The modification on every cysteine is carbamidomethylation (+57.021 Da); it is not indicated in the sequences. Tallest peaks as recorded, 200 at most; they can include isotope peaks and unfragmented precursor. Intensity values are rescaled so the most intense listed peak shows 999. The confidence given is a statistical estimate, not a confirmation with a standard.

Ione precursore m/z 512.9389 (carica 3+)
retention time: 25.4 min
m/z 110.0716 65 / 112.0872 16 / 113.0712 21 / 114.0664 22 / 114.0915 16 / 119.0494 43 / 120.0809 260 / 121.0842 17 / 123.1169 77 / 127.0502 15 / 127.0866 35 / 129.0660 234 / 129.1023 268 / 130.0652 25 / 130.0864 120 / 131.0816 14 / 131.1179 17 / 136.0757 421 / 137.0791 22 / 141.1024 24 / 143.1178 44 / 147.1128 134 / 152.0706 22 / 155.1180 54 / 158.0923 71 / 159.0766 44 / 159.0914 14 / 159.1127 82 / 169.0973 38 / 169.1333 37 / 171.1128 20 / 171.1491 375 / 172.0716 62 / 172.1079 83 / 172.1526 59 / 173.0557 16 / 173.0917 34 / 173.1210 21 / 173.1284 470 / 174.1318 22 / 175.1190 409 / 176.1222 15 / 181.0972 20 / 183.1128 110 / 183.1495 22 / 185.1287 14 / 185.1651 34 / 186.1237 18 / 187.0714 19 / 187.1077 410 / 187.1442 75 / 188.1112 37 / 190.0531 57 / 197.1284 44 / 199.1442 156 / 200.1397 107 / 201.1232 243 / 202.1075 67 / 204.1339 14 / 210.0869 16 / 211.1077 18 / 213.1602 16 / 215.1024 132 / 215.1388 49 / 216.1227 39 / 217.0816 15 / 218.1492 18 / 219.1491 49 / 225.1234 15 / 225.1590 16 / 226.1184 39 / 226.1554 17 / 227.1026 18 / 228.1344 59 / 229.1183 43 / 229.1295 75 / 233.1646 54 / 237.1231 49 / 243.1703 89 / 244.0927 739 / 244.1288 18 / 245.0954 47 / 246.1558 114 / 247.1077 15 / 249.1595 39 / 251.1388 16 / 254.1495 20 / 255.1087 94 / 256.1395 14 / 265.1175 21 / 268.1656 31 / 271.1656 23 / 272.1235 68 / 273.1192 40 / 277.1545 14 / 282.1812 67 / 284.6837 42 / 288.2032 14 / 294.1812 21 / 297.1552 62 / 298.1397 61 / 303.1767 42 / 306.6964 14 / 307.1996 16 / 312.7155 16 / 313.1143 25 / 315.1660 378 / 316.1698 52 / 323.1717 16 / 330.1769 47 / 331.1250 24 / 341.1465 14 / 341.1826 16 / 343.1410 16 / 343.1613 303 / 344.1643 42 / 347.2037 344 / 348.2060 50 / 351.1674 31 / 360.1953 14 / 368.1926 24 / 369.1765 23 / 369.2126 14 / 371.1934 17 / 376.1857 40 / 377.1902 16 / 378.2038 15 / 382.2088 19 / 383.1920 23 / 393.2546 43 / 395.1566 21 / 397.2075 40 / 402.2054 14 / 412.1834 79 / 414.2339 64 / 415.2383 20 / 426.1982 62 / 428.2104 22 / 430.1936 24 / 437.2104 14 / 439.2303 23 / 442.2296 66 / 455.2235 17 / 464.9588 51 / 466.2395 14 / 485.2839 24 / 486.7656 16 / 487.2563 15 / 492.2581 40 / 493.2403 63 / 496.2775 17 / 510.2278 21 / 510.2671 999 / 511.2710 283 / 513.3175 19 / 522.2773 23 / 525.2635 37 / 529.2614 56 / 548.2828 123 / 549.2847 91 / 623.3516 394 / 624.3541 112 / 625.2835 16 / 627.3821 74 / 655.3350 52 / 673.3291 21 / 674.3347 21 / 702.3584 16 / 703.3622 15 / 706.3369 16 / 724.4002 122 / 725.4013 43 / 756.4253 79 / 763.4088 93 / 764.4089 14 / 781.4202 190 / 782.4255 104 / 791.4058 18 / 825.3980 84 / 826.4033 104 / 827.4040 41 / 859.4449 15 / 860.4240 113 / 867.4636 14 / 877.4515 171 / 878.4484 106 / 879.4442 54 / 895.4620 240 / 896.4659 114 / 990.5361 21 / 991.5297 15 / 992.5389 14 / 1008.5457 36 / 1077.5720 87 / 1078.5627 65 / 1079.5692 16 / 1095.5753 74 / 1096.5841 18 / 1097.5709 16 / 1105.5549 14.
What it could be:
- AGDVVSINGTIYTAR, 0.99
Intensity explained: 69%
Protein's organism: Acetivibrio thermocellus
Neutral mass: 1535.795 Da
Ions assigned:
112.0872	immonium R-NH3
129.0660	b(2)
131.0816	int(GT-CO)
136.0757	immonium Y
137.0791	immonium Y 13C
158.0923	y(1)-NH3
159.0766	int(GT)
159.1127	int(VS-CO)
169.0973	int(VS-H2O)
171.1491	int(VV-CO)
172.0716	int(NG)
172.1526	int(VV-CO) 13C
173.0557	int(GD)
173.0917	int(TA)
173.1284	int(SI-CO)
174.1318	int(SI-CO) 13C
175.1190	y(1)
176.1222	y(1) 13C
183.1128	int(SI-H2O)
187.1077	int(VS)
187.1442	int(TI-CO)
188.1112	int(VS) 13C
197.1284	int(TI-H2O)
199.1442	int(VV)
200.1397	int(IN-CO)
201.1232	int(SI)
215.1024	int(DV)
215.1388	int(TI)
228.1344	int(IN)
229.1295	y(2)-NH3
237.1231	int(YT-CO)
244.0927	b(3)
245.0954	b(3) 13C
246.1558	y(2)
247.1077	int(YT-H2O)
249.1595	int(IY-CO)
255.1087	int(NGT-H2O)
265.1175	int(YT)
272.1235	int(GDV)
273.1192	int(NGT)
277.1545	int(IY)
303.1767	y(5)-H2O++
315.1660	a(4)
316.1698	a(4) 13C
330.1769	y(3)-NH3
343.1613	b(4)
344.1643	b(4) 13C
347.2037	y(3)
348.2060	y(3) 13C
371.1934	int(GDVV)
378.2038	int(TIY)
382.2088	y(7)-H2O++
414.2339	a(5)
415.2383	a(5) 13C
439.2303	y(8)-H2O++
442.2296	b(5)
492.2581	y(4)-H2O
493.2403	y(4)-NH3
510.2671	y(4)
511.2710	y(4) 13C
529.2614	b(6)
623.3516	y(5)
624.3541	y(5) 13C
724.4002	y(6)
725.4013	y(6) 13C
763.4088	y(7)-H2O
764.4089	y(7)-H2O 13C
781.4202	y(7)
782.4255	y(7) 13C
877.4515	y(8)-H2O
878.4484	y(8)-H2O 13C
879.4442	y(8)-H2O 13C2
895.4620	y(8)
896.4659	y(8) 13C
990.5361	y(9)-H2O
1008.5457	y(9)
1077.5720	y(10)-H2O
1095.5753	y(10)
1096.5841	y(10) 13C

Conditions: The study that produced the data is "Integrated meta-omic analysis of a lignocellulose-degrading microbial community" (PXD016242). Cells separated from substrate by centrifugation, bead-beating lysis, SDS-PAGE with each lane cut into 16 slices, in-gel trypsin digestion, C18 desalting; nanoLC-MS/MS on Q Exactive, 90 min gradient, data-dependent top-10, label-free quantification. Conditions of this sample: organism: SEM1b microbial consortium (Ruminiclostridium thermocellum, Coprothermobacter proteolyticus, Methanothermobacter thermautotrophicus and others); material: cells from culture; medium: spruce cellulose medium; time: 13 h. Proteins were subjected to digestion with trypsin. Fragmentation by HCD; spectra measured on Q Exactive.